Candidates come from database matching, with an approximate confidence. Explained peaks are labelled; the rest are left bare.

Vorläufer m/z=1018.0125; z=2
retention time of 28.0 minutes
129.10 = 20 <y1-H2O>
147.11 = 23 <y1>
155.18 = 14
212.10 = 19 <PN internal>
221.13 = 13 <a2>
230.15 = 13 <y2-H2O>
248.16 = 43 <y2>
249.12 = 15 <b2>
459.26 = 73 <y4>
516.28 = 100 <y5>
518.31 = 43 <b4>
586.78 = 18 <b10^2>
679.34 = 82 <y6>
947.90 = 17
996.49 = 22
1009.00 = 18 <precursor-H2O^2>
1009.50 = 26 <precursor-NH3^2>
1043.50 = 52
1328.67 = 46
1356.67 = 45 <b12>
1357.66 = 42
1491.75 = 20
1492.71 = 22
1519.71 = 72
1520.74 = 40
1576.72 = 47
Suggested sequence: TFLRPSPEDEAIYGPNTK
Confidence in the match: 99%
Modifications: none
Calculated mass: 2034.0058 Da
Error: +2.3 ppm
Bonds covered: 8 of 17
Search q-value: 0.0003

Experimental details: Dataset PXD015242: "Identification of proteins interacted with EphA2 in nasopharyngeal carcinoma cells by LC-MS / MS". Source species: Homo sapiens. Sample conditions: strain: 5-8F nasopharyngeal carcinoma cell line; material: cell lysate; health: nasopharyngeal carcinoma; extract: anti-EphA2 co-immunoprecipitate, SDS-PAGE in-gel tryptic digest. Digestion was done with trypsin. For these measurements the instrument was Q Exactive and fragmentation was done by HCD.